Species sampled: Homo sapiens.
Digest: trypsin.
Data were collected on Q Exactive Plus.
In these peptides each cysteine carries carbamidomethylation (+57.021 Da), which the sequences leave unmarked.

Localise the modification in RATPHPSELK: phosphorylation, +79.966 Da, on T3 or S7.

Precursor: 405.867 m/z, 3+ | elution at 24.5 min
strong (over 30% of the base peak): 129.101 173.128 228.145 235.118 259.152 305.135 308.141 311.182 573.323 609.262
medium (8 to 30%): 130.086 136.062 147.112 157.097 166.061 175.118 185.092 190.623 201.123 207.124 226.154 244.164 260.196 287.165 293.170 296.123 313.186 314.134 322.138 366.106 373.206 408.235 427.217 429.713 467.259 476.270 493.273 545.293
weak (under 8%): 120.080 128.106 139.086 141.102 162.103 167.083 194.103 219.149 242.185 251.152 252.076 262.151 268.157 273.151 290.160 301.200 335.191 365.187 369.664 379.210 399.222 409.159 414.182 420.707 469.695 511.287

The ion evidence from b5++ at 322.138, y4 at 476.270 and y5 at 573.323 matches a modified T3 and not a modification on S7. Result: site T3, RAT(+79.97)PHPSELK.

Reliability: very strong
Fragment assignments: 311.182 b3-H3PO4, 573.323 y5, 129.101 y1-H2O, 228.145 b2, 130.086 y1-NH3, 314.134 int. PSE, 147.112 y1, 260.196 y2, 296.123 int. PSE-H2O, 545.293 b5-H3PO4, 427.217 int. PSEL, 429.713 b8-H3PO4++, 408.235 b4-H3PO4, 476.270 y4, 373.206 precursor-H3PO4+++, 322.138 b5++, 287.165 y5++, 469.695 b8-H2O++, 414.182 b7++, 273.151 b5-H3PO4++, 242.185 y2-H2O, 409.159 b3